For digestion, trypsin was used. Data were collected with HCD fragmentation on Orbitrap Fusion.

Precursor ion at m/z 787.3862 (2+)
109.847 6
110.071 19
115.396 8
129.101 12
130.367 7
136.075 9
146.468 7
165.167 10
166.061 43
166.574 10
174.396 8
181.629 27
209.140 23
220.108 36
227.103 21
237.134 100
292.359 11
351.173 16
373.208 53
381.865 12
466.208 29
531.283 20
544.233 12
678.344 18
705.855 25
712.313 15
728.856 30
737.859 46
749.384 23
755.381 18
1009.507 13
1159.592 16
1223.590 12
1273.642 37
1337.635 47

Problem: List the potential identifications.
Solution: VHNDVM[Oxidation]LAFGTPEK
Estimated probability: 99%

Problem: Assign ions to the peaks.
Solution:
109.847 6 n/a
110.071 19 immonium H
115.396 8 n/a
129.101 12 y(1)-H2O+
130.367 7 n/a
136.075 9 n/a
146.468 7 n/a
165.167 10 n/a
166.061 43 n/a
166.574 10 n/a
174.396 8 n/a
181.629 27 n/a
209.140 23 a(2)+
220.108 36 n/a
227.103 21 internal-PE
237.134 100 b(2)+
292.359 11 n/a
351.173 16 b(3)+
373.208 53 y(3)+
381.865 12 n/a
466.208 29 b(4)+
531.283 20 y(5)+
544.233 12 n/a
678.344 18 y(6)+
705.855 25 y(13)-CH4SO++
712.313 15 b(6)+
728.856 30 y(13)-H2O++
737.859 46 y(13)++
749.384 23 y(7)+
755.381 18 n/a
1009.507 13 y(9)+
1159.592 16 n/a
1223.590 12 y(11)+
1273.642 37 y(12)-CH4SO+
1337.635 47 y(12)+

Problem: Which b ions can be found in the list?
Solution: b2, b3, b4 and b6.